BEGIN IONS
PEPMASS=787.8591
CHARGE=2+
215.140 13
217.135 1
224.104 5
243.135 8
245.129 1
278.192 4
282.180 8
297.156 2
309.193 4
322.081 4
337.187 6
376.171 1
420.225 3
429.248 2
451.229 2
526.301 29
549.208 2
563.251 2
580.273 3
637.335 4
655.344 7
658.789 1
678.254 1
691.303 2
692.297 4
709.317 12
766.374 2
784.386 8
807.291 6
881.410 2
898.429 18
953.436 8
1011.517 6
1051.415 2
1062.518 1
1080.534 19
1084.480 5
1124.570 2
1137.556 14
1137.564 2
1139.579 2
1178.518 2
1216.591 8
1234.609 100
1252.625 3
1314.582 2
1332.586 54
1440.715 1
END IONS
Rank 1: IEPGS(ph)LNEEPFMK(+4), secure, 99%
PTMs: phosphorylation on S5 and a SILAC label on K13
Calculated monoisotopic mass: 1573.7037 Da
Share of listed intensity explained: 78%
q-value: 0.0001
Precursor neutral mass: 1573.704 Da
Residues whose order the peaks leave open: I1-E2, P3-G4, M12-K13
Annotation:
1234.609 → y11-H3PO4
1332.586 → y11
526.301 → y4
1080.534 → y9-H3PO4
898.429 → y7
1137.556 → y10-H3PO4
215.140 → a2
784.386 → y6
282.180 → y2
243.135 → b2
655.344 → y5
1011.517 → y8
637.335 → y5-H2O
322.081 → internal-PGS(ph)
1314.582 → y11-H2O
429.248 → y3
881.410 → y7-NH3
766.374 → y6-H2O
549.208 → internal-PGS(ph)LN
1178.518 → y9
376.171 → internal-PFM
245.129 → internal-PF
678.254 → internal-PGS(ph)LNE
217.135 → internal-PF-CO

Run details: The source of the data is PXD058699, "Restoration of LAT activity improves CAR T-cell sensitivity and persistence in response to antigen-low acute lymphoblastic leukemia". The sample was taken from Homo sapiens. The protein sample was treated with trypsin for digestion. The data come from Q Exactive HF-X. Processing: isotope clusters collapsed and converted to charge 1; other peaks left as measured.